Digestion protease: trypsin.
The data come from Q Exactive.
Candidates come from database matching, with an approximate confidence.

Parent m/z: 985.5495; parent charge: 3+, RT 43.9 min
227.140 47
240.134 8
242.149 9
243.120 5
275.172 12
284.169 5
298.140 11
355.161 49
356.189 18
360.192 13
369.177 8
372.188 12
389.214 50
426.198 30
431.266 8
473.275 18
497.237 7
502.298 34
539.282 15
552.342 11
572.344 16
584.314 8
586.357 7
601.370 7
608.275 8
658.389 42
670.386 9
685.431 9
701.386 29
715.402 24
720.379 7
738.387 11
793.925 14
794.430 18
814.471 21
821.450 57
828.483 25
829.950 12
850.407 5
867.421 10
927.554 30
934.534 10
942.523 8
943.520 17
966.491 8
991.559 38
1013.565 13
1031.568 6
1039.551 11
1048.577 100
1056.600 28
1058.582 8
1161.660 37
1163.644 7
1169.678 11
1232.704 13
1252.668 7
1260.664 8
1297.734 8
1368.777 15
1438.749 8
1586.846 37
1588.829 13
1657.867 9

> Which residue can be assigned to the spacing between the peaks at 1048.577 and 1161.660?
The residue mass of leucine or isoleucine (L/I) is 113.084, which matches the gap of 113.083.

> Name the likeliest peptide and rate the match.
LLEPVYLVEIQAPEQALGGIYGVLNQK (99%)

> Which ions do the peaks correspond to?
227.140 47 none
240.134 8 none
242.149 9 IQ internal
243.120 5 none
275.172 12 y2
284.169 5 none
298.140 11 APE internal
355.161 49 PEQ internal
356.189 18 none
360.192 13 PVY internal
369.177 8 none
372.188 12 y3-NH3
389.214 50 y3
426.198 30 QAPE internal
431.266 8 none
473.275 18 PVYL internal
497.237 7 none
502.298 34 y4
539.282 15 PEQAL internal
552.342 11 b5
572.344 16 PVYLV internal
584.314 8 none
586.357 7 none
601.370 7 y5
608.275 8 none
658.389 42 y6
670.386 9 none
685.431 9 none
701.386 29 PVYLVE internal
715.402 24 b6
720.379 7 none
738.387 11 none
793.925 14 y15++
794.430 18 y15++ M+1
814.471 21 none
821.450 57 y7
828.483 25 b7
829.950 12 none
850.407 5 none
867.421 10 none
927.554 30 b8
934.534 10 y8
942.523 8 none
943.520 17 none
966.491 8 none
991.559 38 y9
1013.565 13 none
1031.568 6 none
1039.551 11 none
1048.577 100 y10
1056.600 28 b9
1058.582 8 none
1161.660 37 y11
1163.644 7 none
1169.678 11 b10
1232.704 13 y12
1252.668 7 none
1260.664 8 none
1297.734 8 b11
1368.777 15 b12
1438.749 8 none
1586.846 37 y15
1588.829 13 none
1657.867 9 none

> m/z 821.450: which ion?
m/z 821.450 is assigned as y7, that is, the last 7 residues (YGVLNQK), charge 1+.

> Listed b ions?
b5, b6, b7, b8, b9, b10, b11 and b12.

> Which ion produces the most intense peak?
The ion y10 gives the peak at m/z 1048.577; it corresponds to the last 10 residues (GGIYGVLNQK), charge 1+.

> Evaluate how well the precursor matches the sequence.
The error is +3.5 ppm, given a calculated m/z of 985.5461.